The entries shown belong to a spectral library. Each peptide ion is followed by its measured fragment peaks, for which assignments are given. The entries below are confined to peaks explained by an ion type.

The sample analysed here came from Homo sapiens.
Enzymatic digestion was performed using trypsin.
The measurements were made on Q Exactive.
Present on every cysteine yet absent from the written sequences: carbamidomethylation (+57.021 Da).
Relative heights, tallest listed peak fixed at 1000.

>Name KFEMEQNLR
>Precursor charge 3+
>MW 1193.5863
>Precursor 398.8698
Peak m/z;abundance;assignment
101.071;271;imm(Q)
102.055;636;imm(E)
104.053;617;imm(M)
120.081;742;imm(F)
158.092;179;y1-17
175.119;1000;y1
276.171;148;b2
288.203;419;y2
385.221;172;y3-17
387.203;311;b3-18
402.247;703;y3
405.214;491;b3
513.278;447;y4-17
530.305;493;y4
536.255;306;b4
642.326;124;y5-17
659.348;130;y5
665.299;103;b5
Certainty: secure, 99%

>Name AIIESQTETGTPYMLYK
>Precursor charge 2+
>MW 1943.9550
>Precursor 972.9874
Peak m/z;abundance;assignment
129.102;231;y1-18
136.076;173;imm(Y)
147.113;388;y1
157.134;521;a2
185.128;926;b2
243.134;727;IE internal
298.213;422;b3
310.176;479;y2
392.163;144;PYM internal
427.252;195;b4
554.304;156;y4
814.418;1000;y6
1073.532;411;y9
Certainty: secure, 99%